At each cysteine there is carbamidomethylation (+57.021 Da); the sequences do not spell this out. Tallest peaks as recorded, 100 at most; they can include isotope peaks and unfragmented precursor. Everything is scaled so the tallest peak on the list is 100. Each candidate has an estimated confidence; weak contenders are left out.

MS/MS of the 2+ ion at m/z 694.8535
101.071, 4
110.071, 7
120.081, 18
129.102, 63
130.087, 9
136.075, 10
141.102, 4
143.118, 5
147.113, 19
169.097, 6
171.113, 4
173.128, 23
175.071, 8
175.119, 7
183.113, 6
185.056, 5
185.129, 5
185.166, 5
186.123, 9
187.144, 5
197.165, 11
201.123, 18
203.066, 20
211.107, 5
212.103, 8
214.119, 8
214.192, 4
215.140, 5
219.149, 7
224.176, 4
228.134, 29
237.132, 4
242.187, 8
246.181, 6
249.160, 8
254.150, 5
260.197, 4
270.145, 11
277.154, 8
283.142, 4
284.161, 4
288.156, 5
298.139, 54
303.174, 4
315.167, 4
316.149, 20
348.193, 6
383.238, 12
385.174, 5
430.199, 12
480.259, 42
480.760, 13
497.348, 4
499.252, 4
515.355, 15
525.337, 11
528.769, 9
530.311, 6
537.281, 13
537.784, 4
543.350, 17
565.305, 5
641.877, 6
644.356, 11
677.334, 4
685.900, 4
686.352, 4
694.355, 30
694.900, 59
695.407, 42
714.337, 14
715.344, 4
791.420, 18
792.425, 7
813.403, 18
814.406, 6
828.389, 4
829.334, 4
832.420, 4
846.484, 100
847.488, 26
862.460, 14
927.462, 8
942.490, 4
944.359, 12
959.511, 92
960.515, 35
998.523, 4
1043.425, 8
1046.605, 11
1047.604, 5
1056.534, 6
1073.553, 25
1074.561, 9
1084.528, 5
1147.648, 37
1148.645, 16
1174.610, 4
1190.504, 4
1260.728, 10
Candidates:
* N(deam)SINPAFNFHVK | secure, 98%
Modifications: deamidation on N1
Formula: C64H93N17O18
Error: +2.9 ppm
Bonds covered: 10 of 11
Protein: Apolipophorin (PSYICH_LOCUS3168, A0A9P0CET2)
Protein positions: 1188-1199
Neutral mass: 1387.692 Da
Stretches of unproven order: N1-S2
Assignments: 110.071 immonium H | 120.081 immonium F | 129.102 y1-H2O | 130.087 y1-NH3 | 147.113 y1 | 175.071 a2 | 185.056 b2-H2O | 203.066 b2 | 246.181 y2 | 283.142 NPA internal | 288.156 a3 | 298.139 b3-H2O | 315.167 SIN internal | 316.149 b3 | 383.238 y3 | 430.199 b4 | 480.259 y8^2+ | 480.760 y8^2+ isotope | 528.769 y9-NH3^2+ | 530.311 y4 | 537.281 y9^2+ | 537.784 y9^2+ isotope | 644.356 y5 | 714.337 PAFNFH internal | 715.344 PAFNFH internal isotope | 791.420 y6 | 792.425 y6 isotope | 862.460 y7 | 942.490 y8-NH3 | 959.511 y8 | 960.515 y8 isotope | 1056.534 y9-NH3 | 1073.553 y9 | 1074.561 y9 isotope

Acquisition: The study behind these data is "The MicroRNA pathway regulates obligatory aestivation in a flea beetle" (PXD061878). The sample is from Psylliodes chrysocephalus. Sample details: material: whole body, adult females (pool of 4). For digestion, trypsin was used. MS instrument: Q Exactive | fragmentation: HCD.